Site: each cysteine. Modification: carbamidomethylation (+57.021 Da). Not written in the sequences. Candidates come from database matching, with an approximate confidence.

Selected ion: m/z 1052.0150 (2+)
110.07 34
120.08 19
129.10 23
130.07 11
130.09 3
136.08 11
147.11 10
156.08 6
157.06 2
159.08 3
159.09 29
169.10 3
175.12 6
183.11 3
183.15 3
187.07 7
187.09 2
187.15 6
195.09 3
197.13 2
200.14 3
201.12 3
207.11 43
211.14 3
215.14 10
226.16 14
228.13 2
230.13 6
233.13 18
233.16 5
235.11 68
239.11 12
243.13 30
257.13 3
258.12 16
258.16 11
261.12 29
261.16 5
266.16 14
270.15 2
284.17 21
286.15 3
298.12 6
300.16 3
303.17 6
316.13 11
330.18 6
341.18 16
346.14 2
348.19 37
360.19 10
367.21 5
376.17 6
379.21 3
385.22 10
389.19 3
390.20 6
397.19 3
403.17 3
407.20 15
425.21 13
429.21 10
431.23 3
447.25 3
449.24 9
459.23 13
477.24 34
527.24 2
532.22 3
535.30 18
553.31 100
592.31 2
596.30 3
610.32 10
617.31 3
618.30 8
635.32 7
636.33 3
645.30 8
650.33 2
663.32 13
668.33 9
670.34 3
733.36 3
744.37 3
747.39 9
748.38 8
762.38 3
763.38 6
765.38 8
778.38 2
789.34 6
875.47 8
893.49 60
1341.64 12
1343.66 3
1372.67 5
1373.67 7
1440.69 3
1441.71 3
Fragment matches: 147.11 (y1 +K), 284.17 (y2 +H), 385.22 (y3 +T), 553.31 (y5 +PA), 668.33 (y6 +D), 893.49 (y8 +PK), 1341.64 (y12), 235.11 (b2 +SF), 348.19 (b3 +I), 477.24 (b4 +E), 663.32 (b5 +W), 762.38 (b6 +V), 129.10 (y1-H2O), 130.09 (y1-NH3), 266.16 (y2-H2O), 367.21 (y3-H2O), 535.30 (y5-H2O), 650.33 (y6-H2O), 875.47 (y8-H2O), 330.18 (b3-H2O), 459.23 (b4-H2O), 645.30 (b5-H2O), 744.37 (b6-H2O), 207.11 (a2), 449.24 (a4), 635.32 (a5), 169.10 (internal PA), 187.07 (internal GE), 215.14 (internal IE-CO), 226.16 (internal PK), 233.16 (internal FI-CO), 239.11 (internal TH), 243.13 (internal IE), 258.16 (internal WV-CO), 261.16 (internal FI), 270.15 (internal PAT), 286.15 (internal WV), 298.12 (internal EW-H2O), 316.13 (internal EW), 341.18 (internal DPK), 390.20 (internal FIE), 407.20 (internal PATH), 429.21 (internal IEW), 610.32 (internal PKDPAT), 110.07 (imm(H)), 120.08 (imm(F)), 159.09 (imm(W))
What it could be:
#1 SFIEWVGEFDPKDPATHK (confidence 0.99)
Precursor error: +2.2 ppm; Explained intensity: 73%; Bond coverage: 11 of 17; Protein match: Rab GDP dissociation inhibitor (NCU05288, Q7S909); Residues the ladder does not order: S1-F2, G7-D10, P11-K12, P14-A15

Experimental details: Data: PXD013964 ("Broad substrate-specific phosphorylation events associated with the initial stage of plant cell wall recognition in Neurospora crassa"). The material is from Neurospora crassa. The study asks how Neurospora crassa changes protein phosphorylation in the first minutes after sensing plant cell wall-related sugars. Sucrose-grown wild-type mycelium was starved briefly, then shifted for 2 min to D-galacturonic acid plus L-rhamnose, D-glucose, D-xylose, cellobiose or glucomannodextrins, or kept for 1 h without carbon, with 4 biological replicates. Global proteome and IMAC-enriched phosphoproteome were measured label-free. Sample details: strain: FGSC 2489; genotype: wild type; medium: Vogel's salts, pre-grown on 2% sucrose; treatment: cellobiose; dose: 0.5%; time: 2 minute. The protease used was trypsin. Instrument: Q Exactive.